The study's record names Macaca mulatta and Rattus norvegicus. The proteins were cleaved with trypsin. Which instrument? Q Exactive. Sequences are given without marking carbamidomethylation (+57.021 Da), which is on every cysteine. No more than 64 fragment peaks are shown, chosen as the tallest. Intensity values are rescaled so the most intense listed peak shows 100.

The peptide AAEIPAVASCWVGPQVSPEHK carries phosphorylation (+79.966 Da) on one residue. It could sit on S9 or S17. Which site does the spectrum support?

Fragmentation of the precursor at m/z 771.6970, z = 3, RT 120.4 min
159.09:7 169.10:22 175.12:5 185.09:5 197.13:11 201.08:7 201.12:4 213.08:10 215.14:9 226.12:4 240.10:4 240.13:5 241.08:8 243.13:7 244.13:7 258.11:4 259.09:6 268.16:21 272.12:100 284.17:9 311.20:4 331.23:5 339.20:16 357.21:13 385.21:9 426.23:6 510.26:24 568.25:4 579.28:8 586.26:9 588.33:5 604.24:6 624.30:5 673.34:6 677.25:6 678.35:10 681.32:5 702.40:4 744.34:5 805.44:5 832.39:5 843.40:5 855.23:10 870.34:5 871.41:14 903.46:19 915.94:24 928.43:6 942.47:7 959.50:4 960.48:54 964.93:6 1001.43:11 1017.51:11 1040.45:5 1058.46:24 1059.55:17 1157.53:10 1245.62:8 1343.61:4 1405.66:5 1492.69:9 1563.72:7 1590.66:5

The modified site is S17, giving AAEIPAVASCWVGPQVS[+79.9663]PEHK. Agreement with y8 at 1001.43, y9 at 1058.46 and y10 at 1157.53 is found for S17 but not for S9.

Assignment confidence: high, 99%
Assigned peaks: [(159.09, "immonium W"), (169.10, "PA internal"), (201.08, "AE internal"), (215.14, "EI-CO internal"), (226.12, "PQ internal"), (243.13, "EI internal"), (244.13, "a3"), (268.16, "PAV internal"), (272.12, "b3"), (284.17, "y2"), (339.20, "PAVA internal"), (357.21, "a4"), (385.21, "b4"), (426.23, "PAVAS internal"), (510.26, "y4"), (579.28, "y5-H3PO4"), (586.26, "PAVASC internal"), (678.35, "y6-H3PO4"), (903.46, "y8-H3PO4"), (915.94, "y17-H3PO4++"), (960.48, "y9-H3PO4"), (964.93, "y17++"), (1001.43, "y8"), (1040.45, "y9-H2O"), (1058.46, "y9"), (1059.55, "y10-H3PO4"), (1157.53, "y10"), (1245.62, "y11-H3PO4"), (1343.61, "y11"), (1405.66, "y12-H3PO4"), (1492.69, "y13-H3PO4"), (1563.72, "y14-H3PO4"), (1590.66, "y13")]